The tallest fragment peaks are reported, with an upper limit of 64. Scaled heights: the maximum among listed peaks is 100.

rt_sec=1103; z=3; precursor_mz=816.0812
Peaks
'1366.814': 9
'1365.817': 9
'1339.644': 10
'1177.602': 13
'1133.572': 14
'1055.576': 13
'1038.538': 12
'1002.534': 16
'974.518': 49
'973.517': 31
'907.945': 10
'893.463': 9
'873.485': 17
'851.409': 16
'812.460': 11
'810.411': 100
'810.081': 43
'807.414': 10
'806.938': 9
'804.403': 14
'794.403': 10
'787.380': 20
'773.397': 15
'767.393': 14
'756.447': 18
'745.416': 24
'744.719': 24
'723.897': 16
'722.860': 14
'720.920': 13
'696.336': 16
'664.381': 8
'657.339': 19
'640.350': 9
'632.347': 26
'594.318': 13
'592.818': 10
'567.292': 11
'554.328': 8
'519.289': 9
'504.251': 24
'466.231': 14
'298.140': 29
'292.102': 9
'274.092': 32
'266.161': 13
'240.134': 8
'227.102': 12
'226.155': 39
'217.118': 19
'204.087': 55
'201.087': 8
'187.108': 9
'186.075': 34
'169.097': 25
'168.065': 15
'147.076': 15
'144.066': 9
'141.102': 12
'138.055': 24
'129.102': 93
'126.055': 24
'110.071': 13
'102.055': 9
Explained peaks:
147.076 → y1
504.251 → y4
632.347 → y5
873.485 → y7
1002.534 → y8
1133.572 → y9
567.292 → y9^2
696.336 → y11^2
744.719 → y18^3
812.460 → b7
1055.576 → b9
592.818 → b10^2
657.339 → b11^2
722.860 → b12^2
787.380 → b13^2
851.409 → b14^2
907.945 → b15^2
519.289 → b9-18^2
187.108 → a2
810.081 → parent-18^3
810.411 → parent-17^3
102.055 → immonium E
Likeliest peptide: VDRKLAEKDEEMEQIKRNSQ (very likely)
Modifications: none; Formula: C100H172N32O37S; Intensity explained: 35%; Bonds covered: 11 of 19; Precursor neutral mass: 2445.222 Da; Order not fixed by the main ion series: V1-D2, R3-E7, K8-D9, R17-S19

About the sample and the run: Taxonomy: Siniperca chuatsi. The study profiles the peptidome of Chouguiyu, a traditional fermented mandarin fish, after 0, 4 and 8 days of fermentation, with three samples per time point. It aims to identify ACE inhibitory peptides, their precursor proteins, and the microbes whose proteases may form them. The analysis was done without digesting the sample with a protease. Fragmentation by HCD; spectra measured on Q Exactive HF.